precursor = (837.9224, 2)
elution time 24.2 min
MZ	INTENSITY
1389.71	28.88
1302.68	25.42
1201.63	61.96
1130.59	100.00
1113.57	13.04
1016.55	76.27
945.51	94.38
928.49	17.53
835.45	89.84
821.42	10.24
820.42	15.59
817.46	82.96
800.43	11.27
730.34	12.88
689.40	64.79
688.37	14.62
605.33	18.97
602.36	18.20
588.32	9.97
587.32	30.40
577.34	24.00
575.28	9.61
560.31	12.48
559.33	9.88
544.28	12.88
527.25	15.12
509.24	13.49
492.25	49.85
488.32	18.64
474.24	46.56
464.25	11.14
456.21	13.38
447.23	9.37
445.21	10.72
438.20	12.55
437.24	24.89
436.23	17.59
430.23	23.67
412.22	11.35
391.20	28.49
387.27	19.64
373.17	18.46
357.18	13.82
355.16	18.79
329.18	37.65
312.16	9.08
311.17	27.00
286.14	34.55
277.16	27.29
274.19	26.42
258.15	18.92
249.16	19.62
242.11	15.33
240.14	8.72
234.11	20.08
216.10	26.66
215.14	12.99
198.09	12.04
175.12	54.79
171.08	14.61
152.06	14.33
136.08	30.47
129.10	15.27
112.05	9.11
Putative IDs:
- DGISTANAQQSNTLVR, 99%
Elemental formula: C67H115N23O27; Precursor mass error: -1.8 ppm; Explained intensity: 58%; Backbone bonds with an ion: 13 of 15; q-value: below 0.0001; Observed mass: 1673.830 Da; Residues whose order the peaks leave open: D1-I3
Fragment annotation:
mz,ion
175.12,y(1)
198.09,int(QS-H2O)
215.14,int(TL)
216.10,int(QS)
258.15,a(3)
274.19,y(2)
286.14,b(3)
311.17,int(NTL-H2O)
329.18,int(NTL)
355.16,b(4)-H2O
373.17,b(4)
387.27,y(3)
456.21,b(5)-H2O
464.25,y(8)-H2O++
488.32,y(4)
527.25,b(6)-H2O
602.36,y(5)
689.40,y(6)
730.34,b(8)
800.43,y(7)-NH3
817.46,y(7)
928.49,y(8)-NH3
945.51,y(8)
1016.55,y(9)
1113.57,y(10)-NH3
1130.59,y(10)
1201.63,y(11)
1302.68,y(12)
1389.71,y(13)

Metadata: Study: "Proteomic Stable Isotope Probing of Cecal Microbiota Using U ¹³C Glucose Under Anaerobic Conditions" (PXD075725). Recorded for this sample: organism: mouse cecal microbiota; treatment: 100% U-13C glucose labelling; medium: deoxygenated M9 medium with 0.3 g/L sodium thioglycolate; setting: anaerobic incubation. The proteins were cleaved with trypsin. MS/MS on Orbitrap Fusion Lumos, fragmentation by HCD.